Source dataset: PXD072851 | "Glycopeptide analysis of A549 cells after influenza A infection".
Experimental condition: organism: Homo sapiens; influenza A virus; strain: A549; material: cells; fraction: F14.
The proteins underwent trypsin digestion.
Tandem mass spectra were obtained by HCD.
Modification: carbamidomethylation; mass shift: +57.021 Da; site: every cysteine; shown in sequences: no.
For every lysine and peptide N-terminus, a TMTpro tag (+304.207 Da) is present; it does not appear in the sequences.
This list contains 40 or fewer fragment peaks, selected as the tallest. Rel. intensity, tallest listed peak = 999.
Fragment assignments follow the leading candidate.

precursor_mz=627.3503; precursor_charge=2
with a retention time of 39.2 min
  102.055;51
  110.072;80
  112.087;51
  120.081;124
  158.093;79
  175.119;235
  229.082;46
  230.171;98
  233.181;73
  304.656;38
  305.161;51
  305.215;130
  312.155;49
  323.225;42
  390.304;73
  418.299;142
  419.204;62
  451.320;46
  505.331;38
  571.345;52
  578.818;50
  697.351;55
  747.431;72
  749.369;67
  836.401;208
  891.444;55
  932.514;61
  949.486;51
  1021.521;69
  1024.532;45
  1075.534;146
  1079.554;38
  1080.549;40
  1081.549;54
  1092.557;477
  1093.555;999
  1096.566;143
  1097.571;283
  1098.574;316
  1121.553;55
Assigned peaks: 175.119 = y1, 836.401 = y10, 418.299 = b1, 305.215 = whole tag, 120.081 = imm. F, 158.093 = y1-NH3, 390.304 = a1, 747.431 = b6, 749.369 = y9, 419.204 = y4-NH3, 932.514 = b9, 305.161 = y2-NH3, 112.087 = imm. R-NH3, 505.331 = b2
Possible sequences: {"LSGAGGAGGFR": "99%"}
Mods: only the fixed ones | Monoisotopic mass: 1252.6849 Da | Matched intensity: 29% | Bond coverage: 5 of 10 | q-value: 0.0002 | Protein match: Alpha-internexin (INA, Q16352) | Location: 29-39 | Order not fixed by the main ion series: G3-G6, A7-G9